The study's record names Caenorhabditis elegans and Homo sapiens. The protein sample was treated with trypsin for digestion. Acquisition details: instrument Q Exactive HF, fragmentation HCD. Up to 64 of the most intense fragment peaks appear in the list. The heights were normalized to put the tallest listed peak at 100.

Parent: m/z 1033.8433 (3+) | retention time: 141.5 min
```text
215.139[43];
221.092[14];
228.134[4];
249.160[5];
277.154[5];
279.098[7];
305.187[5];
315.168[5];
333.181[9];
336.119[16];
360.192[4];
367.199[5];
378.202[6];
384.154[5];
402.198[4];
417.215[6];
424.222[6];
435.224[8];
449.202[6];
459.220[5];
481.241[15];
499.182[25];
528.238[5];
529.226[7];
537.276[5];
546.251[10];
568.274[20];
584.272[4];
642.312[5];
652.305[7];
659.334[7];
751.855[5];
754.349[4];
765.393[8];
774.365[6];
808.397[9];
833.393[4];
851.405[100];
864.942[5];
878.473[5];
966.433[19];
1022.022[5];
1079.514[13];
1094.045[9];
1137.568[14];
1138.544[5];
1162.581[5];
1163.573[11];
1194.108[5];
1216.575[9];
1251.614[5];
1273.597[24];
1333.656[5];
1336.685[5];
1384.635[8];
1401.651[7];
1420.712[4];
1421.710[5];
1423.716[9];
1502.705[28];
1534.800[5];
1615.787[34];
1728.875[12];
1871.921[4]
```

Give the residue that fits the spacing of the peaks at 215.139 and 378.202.
The spacing of 163.063 matches tyrosine (Y), whose residue mass is 163.063.

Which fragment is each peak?
m/z 367.199: y3 +GYK
m/z 424.222: y4 +G
m/z 481.241: y5 +G
m/z 568.274: y6 +S
m/z 754.349: y7 +W
m/z 851.405: y8 +P
m/z 966.433: y9 +D
m/z 1079.514: y10 +L
m/z 1216.575: y11 +H
m/z 1273.597: y12 +G
m/z 1401.651: y13 +Q
m/z 1502.705: y14 +T
m/z 751.855: y14++
m/z 1615.787: y15 +L
m/z 808.397: y15++
m/z 1728.875: y16 +I
m/z 864.942: y16++
m/z 1022.022: y19++ +SNL
m/z 1094.045: y21++ +GS
m/z 1137.568: y22++ +S
m/z 1194.108: y23++ +L
m/z 1251.614: y24++ +D
m/z 215.139: b2 +TL
m/z 378.202: b3 +Y
m/z 435.224: b4 +G
m/z 833.393: y8-H2O
m/z 1384.635: y13-NH3
m/z 360.192: b3-H2O
m/z 417.215: b4-H2O
m/z 221.092: internal YG
m/z 228.134: internal NL
m/z 249.160: internal LY-CO
m/z 277.154: internal LY
m/z 279.098: internal YD
m/z 315.168: internal SNL
m/z 336.119: internal GYD
m/z 384.154: internal YGY
m/z 402.198: internal SSNL
m/z 449.202: internal GYDL
m/z 499.182: internal YGYD

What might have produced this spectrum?
TLYGYDLSGSSNLILTQGHLDPWSGGGYK (99%)

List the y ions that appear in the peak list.
y3, y4, y5, y6, y7, y8, y9, y10, y11, y12, y13, y14, y15, y16, y19, y21, y22, y23 and y24.

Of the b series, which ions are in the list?
b2, b3 and b4.

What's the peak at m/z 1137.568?
That's y22++ at m/z 1137.568, in other words the last 22 residues (SGSSNLILTQGHLDPWSGGGYK), charge 2+.

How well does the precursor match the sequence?
+3.1 ppm, based on a calculated m/z of 1033.8401.